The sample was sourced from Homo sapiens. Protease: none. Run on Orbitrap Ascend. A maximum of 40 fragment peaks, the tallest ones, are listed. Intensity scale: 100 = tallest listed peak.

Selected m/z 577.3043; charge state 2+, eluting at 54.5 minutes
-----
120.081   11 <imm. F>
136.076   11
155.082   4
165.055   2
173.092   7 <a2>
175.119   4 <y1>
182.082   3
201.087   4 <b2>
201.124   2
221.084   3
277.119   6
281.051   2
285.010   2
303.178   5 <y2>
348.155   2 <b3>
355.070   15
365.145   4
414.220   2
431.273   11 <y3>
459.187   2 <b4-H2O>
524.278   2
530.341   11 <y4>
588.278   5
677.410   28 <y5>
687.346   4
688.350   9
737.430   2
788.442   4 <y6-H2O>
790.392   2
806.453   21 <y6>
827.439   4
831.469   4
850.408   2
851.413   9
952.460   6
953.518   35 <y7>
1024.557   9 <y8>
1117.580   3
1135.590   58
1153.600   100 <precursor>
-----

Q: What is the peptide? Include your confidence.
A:
#1 EAFEFVKQR, probability 0.99